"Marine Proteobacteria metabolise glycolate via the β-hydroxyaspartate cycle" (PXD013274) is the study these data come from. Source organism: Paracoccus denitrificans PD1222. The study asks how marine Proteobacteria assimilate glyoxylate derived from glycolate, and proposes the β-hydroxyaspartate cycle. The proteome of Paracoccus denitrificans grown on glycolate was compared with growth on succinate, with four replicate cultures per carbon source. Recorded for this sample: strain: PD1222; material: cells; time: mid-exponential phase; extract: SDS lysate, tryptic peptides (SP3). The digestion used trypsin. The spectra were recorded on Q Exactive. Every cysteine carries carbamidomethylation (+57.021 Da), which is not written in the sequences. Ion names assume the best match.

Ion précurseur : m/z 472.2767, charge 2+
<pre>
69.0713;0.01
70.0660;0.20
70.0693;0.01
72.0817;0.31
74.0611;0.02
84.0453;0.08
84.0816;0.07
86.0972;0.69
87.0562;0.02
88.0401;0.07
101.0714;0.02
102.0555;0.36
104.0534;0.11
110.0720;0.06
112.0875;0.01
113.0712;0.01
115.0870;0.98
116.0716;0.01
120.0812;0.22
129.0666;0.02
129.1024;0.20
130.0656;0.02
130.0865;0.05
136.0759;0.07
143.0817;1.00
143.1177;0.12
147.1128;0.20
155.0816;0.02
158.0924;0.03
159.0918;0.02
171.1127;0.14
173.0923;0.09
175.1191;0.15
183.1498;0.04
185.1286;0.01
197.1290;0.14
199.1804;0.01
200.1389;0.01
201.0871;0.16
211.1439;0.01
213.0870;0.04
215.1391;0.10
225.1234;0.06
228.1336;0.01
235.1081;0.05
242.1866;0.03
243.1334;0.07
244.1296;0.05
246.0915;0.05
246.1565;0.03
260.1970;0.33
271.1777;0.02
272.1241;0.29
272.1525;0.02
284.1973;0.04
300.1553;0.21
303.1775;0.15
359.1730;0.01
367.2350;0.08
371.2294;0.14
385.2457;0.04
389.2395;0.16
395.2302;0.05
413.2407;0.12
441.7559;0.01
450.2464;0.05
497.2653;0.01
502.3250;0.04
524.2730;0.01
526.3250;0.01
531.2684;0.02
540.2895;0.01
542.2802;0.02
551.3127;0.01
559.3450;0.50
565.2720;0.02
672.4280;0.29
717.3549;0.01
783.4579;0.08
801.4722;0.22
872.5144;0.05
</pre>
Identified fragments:
m/z 147.11: y1 +K
m/z 260.20: y2 +L
m/z 389.24: y3 +E
m/z 502.33: y4 +I
m/z 559.35: y5 +G
m/z 672.43: y6 +L
m/z 801.47: y7 +E
m/z 872.51: y8 +A
m/z 143.08: b2 +AA
m/z 272.12: b3 +E
m/z 129.10: y1-H2O
m/z 130.09: y1-NH3
m/z 242.19: y2-H2O
m/z 371.23: y3-H2O
m/z 783.46: y7-H2O
m/z 115.09: a2
m/z 244.13: a3
m/z 143.12: int LG-CO
m/z 171.11: int LG
m/z 173.09: int AE-CO
m/z 201.09: int AE
m/z 215.14: int EL-CO
m/z 225.12: int EL-H2O
m/z 243.13: int EL
m/z 284.20: int LGI
m/z 300.16: int ELG
m/z 413.24: int ELGI
m/z 84.05: Imm-E-H2O
m/z 84.08: Imm-K-NH3
m/z 86.10: Imm-L/I
m/z 102.06: Imm-E
Ranking:
  AAELGIELK (0.99)
Mods: none; Molecular formula: C42H74N10O14; Bonds covered: 8 of 8; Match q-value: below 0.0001; Measured neutral mass: 942.539 Da; Order not shown by the fragments: none